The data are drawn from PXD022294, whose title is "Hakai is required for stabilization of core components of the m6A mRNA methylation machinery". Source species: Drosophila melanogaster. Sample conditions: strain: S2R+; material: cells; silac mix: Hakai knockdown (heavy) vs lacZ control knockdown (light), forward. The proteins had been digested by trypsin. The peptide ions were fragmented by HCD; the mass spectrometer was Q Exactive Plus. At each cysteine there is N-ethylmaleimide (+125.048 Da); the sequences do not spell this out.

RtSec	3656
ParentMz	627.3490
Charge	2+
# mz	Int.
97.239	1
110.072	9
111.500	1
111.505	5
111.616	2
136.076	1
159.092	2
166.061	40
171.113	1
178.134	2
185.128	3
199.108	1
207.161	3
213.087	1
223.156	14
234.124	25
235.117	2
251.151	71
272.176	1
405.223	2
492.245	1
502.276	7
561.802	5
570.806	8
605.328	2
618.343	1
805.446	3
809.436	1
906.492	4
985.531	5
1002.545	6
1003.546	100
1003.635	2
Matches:
1. IHPTSIISGYR[Label:13C(6)15N(4)] 0.99
Elemental formula: C50[13C]6H90N12[15N]4O16
Theoretical neutral mass: 1252.6803 Da
Bonds covered: 6 of 10
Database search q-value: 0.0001
Order not fixed by the main ion series: P3-T4, S5-I6, S8-Y10
Identified fragments:
imm. H: 110.072
imm. Y: 136.076
internal PT-CO: 171.113
y1: 185.128
internal PT: 199.108
a2: 223.156
internal HP: 235.117
b2: 251.151
y4: 492.245
y9++: 502.276
y10-H2O++: 561.802
y10++: 570.806
y5: 605.328
precursor-H2O++: 618.343
y7: 805.446
y9-H2O: 985.531
y9: 1003.546